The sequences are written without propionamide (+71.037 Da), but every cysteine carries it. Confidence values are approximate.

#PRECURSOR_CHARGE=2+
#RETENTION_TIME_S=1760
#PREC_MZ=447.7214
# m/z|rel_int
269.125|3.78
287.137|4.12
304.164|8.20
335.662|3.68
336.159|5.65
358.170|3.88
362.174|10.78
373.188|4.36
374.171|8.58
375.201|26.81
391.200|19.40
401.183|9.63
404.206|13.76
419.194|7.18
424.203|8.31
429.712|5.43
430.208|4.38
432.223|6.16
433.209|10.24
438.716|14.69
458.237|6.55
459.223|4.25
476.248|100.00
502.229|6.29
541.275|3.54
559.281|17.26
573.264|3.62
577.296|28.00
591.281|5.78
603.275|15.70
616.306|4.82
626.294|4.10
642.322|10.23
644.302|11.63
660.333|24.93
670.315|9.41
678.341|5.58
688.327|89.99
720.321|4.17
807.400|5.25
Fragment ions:
287.137 → y2-NH3
304.164 → y2
401.183 → y3-H2O
404.206 → y6^2
419.194 → y3
438.716 → prec-H2O^2
458.237 → b4-H2O
459.223 → b4-NH3
476.248 → b4
573.264 → b5-H2O
591.281 → b5
642.322 → y5-H2O
660.333 → y5
720.321 → b6
807.400 → y6
Peptide: SFIQDER
Match confidence: strong, 85%
Calculated monoisotopic mass: 893.4243 Da; Share of listed intensity explained: 41%; Protein: Nuclear pore complex protein Nup98-Nup96 (NUP98, P52948); Protein positions: 1389-1395; Specificity: one end was not made by the enzyme

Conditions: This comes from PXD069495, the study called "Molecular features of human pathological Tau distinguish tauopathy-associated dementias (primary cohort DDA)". The sample was taken from Homo sapiens. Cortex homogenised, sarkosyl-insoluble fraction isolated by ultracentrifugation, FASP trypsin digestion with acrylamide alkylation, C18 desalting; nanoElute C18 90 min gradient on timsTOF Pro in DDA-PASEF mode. Digestion: trypsin. Source instrument: timsTOF Pro.